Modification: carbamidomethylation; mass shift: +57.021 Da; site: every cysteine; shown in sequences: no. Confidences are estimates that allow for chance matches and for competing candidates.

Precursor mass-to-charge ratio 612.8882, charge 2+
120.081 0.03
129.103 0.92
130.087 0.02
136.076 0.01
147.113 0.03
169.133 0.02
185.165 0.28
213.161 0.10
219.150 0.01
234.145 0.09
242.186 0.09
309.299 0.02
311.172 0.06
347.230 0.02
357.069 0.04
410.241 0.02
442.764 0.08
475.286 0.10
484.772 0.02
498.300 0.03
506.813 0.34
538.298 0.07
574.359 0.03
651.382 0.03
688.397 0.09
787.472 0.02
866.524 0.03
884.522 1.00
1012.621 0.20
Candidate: VIKPVNVGALSK
Match confidence: 99%
Chemical formula: C56H101N15O15
Calculated mass: 1223.7602 Da
Precursor error: +1.4 ppm
Source protein: Protein-tyrosine sulfotransferase 1 (TPST1, O60507)
Position in protein: 290-301
Organism: Homo sapiens
Observed mass: 1223.762 Da
Residues whose order the peaks leave open: V1-I2, G8-A9
Fragment matches: 147.113 -> y1 | 234.145 -> y2 | 347.230 -> y3 | 475.286 -> y5 | 574.359 -> y6 | 688.397 -> y7 | 787.472 -> y8 | 884.522 -> y9 | 442.764 -> y9^2+ | 1012.621 -> y10 | 506.813 -> y10^2+ | 213.161 -> b2 | 129.103 -> y1-H2O | 130.087 -> y1-NH3 | 498.300 -> y10-NH3^2+ | 185.165 -> a2 | 242.186 -> IK internal | 311.172 -> PVN internal | 410.241 -> PVNV internal | 538.298 -> PVNVGA internal

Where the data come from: Material from Homo sapiens was analysed. Fragmentation by HCD.